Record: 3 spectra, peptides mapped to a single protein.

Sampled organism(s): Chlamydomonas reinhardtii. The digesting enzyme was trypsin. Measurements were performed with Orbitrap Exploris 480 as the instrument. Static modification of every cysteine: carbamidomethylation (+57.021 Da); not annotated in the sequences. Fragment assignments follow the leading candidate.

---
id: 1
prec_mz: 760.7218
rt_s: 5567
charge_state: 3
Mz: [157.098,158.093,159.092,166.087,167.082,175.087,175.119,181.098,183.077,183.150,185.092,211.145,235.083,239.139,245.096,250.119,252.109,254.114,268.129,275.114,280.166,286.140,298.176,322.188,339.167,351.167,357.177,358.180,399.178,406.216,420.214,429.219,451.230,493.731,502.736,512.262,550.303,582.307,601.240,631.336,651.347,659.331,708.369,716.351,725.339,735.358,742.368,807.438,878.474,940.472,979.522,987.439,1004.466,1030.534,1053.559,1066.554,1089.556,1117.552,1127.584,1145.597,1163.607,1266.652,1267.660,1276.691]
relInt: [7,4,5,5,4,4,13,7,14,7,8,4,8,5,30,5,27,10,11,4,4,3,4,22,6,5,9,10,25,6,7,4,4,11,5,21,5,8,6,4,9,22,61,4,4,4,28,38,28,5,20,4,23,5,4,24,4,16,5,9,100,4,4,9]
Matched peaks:
157.098: int(VG)
158.093: y1-17
167.082: int(PS-18)
175.119: y1
183.150: int(LP-28)
185.092: int(PS)
211.145: int(LP)
235.083: b2-17
245.096: int(PM(+15.99))
252.109: b2
268.129: int(PST-18)
280.166: int(LPS-18)
286.140: int(PST)
298.176: int(LPS)
322.188: y2
357.177: int(PSTA)
358.180: int(PM(+15.99)L)
399.178: b3
420.214: b7-18^2+
429.219: b7^2+
451.230: y3
493.731: b8-18^2+
502.736: b8^2+
512.262: b4
550.303: y4
582.307: y11^2+
631.336: a5
651.347: y5
659.331: b5
708.369: y6
742.368: b6-18
807.438: y7
878.474: y8
940.472: b8-64
979.522: y9
987.439: b8-17
1004.466: b8
1053.559: b9-64
1066.554: y10
1089.556: a9
1117.552: b9
1145.597: y11-18
1163.607: y11
1276.691: y12
Match: NHFLFTPM(+15.99)LPSTAVGTVEFR
Assignment confidence: near certain, 99%

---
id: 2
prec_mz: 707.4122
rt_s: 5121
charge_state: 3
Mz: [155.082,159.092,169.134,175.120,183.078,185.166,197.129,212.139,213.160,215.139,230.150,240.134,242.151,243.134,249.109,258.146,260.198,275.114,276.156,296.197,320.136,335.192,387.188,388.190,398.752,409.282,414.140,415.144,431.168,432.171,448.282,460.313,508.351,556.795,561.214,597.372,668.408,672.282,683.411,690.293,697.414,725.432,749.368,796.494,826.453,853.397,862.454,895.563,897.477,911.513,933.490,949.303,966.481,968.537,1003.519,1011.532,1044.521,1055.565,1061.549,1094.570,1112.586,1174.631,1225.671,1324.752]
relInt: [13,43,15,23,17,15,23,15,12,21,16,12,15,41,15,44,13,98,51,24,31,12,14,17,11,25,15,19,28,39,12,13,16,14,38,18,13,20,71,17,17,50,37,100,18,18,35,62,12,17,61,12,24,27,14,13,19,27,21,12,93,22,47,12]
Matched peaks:
159.092: imm. W
240.134: int(LGS-18)
258.146: int(LGS)
260.198: y2
296.197: int(PVV)
398.752: b8^2+
409.282: int(PVVL)
448.282: b9^2+
460.313: y4
508.351: int(PVVLV)
556.795: y11^2+
597.372: y5
668.408: y6
683.411: b7
725.432: y7
796.494: b8
895.563: b9
911.513: y8
968.537: y9
1055.565: y10
1094.570: y11-18
1112.586: y11
1225.671: y12
Match: ASTKPVVLVLGSGWGAHSLIK
Assignment confidence: near certain, 99%

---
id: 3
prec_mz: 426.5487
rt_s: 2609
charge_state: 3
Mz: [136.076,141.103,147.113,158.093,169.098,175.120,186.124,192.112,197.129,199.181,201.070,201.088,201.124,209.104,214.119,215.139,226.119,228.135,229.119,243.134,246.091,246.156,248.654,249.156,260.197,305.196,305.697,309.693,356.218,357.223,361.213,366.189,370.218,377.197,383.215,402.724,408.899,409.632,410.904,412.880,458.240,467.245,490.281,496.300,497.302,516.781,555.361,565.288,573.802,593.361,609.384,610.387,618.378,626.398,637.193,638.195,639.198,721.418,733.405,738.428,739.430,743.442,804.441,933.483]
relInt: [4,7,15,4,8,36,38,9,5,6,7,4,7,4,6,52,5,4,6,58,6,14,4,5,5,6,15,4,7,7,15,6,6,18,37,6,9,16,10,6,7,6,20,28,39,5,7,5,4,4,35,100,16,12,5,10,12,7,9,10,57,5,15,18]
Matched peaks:
158.093: y1-17
175.120: y1
246.091: b2
309.693: y5^2+
377.197: y3
402.724: y7^2+
458.240: y8-18^2+
467.245: y8^2+
490.281: y4
516.781: y9^2+
565.288: y10-17^2+
573.802: y10^2+
618.378: y5
733.405: y6
804.441: y7
933.483: y8
Match: MNVEADKLAMR
Assignment confidence: near certain, 99%

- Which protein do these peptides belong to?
  NADH:ubiquinone reductase (non-electrogenic) (CHLRE_05g232200v5, A0A2K3DS00).

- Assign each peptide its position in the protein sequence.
  MNVEADKLAMR (120-130), ASTKPVVLVLGSGWGAHSLIK (147-167), NHFLFTPMLPSTAVGTVEFR (183-202).

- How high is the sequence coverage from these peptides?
  They cover 7% of the protein, 52 of its 717 residues.